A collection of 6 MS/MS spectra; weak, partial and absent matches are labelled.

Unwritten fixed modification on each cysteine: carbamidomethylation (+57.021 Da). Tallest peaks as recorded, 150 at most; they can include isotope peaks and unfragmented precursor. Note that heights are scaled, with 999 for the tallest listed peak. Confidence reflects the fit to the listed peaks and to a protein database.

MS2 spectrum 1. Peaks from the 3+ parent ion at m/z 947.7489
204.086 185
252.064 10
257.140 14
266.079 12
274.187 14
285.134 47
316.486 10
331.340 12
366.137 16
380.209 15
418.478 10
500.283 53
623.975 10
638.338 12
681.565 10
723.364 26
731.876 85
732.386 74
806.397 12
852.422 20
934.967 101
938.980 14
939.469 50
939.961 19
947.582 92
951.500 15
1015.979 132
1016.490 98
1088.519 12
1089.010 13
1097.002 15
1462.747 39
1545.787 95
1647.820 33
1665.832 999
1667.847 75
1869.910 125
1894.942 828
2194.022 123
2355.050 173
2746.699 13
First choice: no peptide assigned

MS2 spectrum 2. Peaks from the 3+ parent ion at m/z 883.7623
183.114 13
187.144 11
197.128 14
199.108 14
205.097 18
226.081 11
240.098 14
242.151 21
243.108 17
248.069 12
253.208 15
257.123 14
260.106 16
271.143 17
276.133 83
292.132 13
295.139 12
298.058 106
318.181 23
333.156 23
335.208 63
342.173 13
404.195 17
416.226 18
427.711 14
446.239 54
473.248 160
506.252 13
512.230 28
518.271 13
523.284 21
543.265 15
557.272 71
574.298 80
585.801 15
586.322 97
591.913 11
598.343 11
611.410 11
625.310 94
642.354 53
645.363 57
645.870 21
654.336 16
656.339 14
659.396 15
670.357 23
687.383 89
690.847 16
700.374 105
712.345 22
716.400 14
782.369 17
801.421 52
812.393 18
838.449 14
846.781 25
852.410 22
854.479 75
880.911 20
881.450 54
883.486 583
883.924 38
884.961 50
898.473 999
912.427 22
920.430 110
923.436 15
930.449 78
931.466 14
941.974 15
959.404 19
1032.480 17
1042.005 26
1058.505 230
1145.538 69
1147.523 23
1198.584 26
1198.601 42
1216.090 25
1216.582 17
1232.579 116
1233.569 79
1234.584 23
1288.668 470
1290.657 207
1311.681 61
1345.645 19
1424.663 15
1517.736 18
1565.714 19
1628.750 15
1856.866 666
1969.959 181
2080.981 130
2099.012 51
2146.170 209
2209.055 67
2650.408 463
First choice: unknown

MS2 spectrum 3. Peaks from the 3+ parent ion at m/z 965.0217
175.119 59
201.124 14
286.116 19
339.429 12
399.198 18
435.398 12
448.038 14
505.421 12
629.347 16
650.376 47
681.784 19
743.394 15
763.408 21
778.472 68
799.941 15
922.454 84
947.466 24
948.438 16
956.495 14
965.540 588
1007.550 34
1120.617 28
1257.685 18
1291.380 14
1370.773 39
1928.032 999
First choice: unassigned

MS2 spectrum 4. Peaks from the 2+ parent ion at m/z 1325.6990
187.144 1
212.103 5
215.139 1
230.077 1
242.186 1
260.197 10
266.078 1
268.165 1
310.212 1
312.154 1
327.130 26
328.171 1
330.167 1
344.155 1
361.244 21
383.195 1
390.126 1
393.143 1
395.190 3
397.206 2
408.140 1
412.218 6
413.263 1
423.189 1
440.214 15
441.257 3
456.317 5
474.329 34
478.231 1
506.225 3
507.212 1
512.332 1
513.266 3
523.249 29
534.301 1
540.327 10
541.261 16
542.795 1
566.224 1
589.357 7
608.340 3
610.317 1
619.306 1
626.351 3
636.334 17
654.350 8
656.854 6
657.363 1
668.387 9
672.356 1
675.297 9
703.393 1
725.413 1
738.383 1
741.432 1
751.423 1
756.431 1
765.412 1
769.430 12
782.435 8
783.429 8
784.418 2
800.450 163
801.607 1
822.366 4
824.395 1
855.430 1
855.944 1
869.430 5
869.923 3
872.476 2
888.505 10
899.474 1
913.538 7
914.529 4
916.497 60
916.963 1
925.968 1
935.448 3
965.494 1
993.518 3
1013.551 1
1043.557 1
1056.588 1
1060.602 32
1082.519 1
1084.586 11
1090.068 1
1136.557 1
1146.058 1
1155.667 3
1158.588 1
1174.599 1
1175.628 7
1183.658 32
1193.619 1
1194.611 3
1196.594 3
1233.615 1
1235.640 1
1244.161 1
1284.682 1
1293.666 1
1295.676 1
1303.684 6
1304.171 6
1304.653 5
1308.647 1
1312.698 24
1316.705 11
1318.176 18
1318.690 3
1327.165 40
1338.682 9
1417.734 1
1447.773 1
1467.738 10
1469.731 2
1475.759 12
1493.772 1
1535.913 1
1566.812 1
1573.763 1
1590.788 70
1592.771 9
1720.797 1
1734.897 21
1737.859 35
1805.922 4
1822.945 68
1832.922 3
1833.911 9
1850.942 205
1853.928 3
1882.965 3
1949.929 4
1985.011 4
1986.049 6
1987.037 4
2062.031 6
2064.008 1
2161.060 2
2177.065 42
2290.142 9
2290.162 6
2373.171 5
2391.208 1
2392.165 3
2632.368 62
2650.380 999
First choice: unidentified

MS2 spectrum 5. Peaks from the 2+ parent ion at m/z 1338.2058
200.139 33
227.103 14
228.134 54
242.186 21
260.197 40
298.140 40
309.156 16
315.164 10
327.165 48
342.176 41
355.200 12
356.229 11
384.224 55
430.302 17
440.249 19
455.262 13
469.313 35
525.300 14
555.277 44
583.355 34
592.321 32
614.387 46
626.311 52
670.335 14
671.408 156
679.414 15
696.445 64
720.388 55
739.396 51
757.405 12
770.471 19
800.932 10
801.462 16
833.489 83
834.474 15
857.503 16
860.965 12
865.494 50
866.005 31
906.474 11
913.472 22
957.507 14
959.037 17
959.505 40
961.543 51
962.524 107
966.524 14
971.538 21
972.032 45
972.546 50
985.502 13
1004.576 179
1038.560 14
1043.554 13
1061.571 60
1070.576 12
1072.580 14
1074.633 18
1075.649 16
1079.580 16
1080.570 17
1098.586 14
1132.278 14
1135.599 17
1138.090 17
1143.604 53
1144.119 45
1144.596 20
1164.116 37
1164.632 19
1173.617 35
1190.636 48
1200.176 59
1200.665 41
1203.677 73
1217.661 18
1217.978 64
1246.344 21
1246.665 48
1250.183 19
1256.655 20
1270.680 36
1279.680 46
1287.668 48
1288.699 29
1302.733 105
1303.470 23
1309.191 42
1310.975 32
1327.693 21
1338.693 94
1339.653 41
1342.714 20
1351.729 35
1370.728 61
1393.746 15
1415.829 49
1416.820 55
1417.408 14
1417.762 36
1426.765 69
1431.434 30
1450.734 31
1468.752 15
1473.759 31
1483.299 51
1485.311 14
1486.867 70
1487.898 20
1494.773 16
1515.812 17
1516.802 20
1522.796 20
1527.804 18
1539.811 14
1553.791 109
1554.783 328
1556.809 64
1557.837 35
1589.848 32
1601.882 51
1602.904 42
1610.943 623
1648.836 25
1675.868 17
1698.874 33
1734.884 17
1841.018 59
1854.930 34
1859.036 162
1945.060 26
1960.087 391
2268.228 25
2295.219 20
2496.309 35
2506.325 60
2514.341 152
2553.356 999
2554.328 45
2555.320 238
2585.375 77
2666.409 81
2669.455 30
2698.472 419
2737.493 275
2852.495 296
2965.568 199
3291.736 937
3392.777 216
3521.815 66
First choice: no peptide assigned

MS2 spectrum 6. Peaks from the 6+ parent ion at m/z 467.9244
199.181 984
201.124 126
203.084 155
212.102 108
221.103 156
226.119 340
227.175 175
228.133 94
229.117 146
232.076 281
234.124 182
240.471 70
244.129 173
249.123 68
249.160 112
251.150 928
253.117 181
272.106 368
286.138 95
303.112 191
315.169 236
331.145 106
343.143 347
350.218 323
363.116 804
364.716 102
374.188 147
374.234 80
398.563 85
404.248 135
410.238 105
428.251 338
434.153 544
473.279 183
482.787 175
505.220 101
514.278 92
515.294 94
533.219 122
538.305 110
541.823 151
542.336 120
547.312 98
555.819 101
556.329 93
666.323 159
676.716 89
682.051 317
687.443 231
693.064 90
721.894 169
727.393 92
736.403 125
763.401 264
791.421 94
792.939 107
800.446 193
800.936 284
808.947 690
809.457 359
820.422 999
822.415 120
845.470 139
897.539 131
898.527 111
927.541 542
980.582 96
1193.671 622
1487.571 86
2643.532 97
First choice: unassigned

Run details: Sample: Nematostella vectensis. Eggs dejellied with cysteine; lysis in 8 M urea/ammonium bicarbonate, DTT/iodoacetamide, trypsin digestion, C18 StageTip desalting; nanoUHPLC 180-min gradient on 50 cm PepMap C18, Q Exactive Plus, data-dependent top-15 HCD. Proteolysis: trypsin. Where isotope peaks gave a fragment's charge, it was converted to its singly charged m/z.